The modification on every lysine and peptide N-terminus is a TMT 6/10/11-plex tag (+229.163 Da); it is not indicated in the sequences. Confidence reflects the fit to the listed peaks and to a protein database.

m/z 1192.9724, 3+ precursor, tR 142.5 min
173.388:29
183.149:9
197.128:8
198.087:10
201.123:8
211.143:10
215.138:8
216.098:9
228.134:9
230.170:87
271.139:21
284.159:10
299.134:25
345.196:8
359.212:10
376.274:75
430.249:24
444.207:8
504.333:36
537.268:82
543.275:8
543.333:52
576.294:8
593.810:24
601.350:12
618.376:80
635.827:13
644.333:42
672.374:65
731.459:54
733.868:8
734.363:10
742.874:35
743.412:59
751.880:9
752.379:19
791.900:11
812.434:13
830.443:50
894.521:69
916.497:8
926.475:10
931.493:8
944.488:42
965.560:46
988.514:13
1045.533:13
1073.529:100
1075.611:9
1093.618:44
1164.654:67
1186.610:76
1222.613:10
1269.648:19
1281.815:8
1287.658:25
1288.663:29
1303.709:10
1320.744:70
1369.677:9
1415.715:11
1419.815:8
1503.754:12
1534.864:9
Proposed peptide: EAIEASNELTQSLVDTLNVGVAQAYLNQK
Chance of being right: 99%
Alternative assignments: none found
PTMs: only the fixed ones
Formula: C150[13C]8H260N38[15N]2O53
Monoisotopic mass: 3575.9089 Da
Cleavages seen: 21 of 28
Measured neutral mass: 3575.895 Da
Fragment matches:
m/z 376.274: y1
m/z 504.333: y2
m/z 618.376: y3
m/z 731.459: y4
m/z 894.521: y5
m/z 965.560: y6
m/z 1093.618: y7
m/z 1164.654: y8
m/z 1320.744: y10
m/z 1419.815: y11
m/z 359.212: b1
m/z 430.249: b2
m/z 543.333: b3
m/z 672.374: b4
m/z 743.412: b5
m/z 830.443: b6
m/z 944.488: b7
m/z 1073.529: b8
m/z 1186.610: b9
m/z 1287.658: b10
m/z 1415.715: b11
m/z 601.350: y3-NH3
m/z 1303.709: y10-NH3
m/z 812.434: b6-H2O
m/z 926.475: b7-H2O
m/z 1269.648: b10-H2O
m/z 916.497: a7
m/z 1045.533: a8
m/z 197.128: internal LT-H2O
m/z 198.087: internal QS-H2O
m/z 201.123: internal SL
m/z 215.138: internal LT
m/z 216.098: internal QS
m/z 228.134: internal LN
m/z 271.139: internal NVG
m/z 444.207: internal SNEL
m/z 230.170: intact tag
m/z 1288.663: b10 iso1

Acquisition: Sample species: Drosophila melanogaster. Enzyme: trypsin. The instrument in this experiment was Orbitrap Fusion; ions were fragmented by HCD.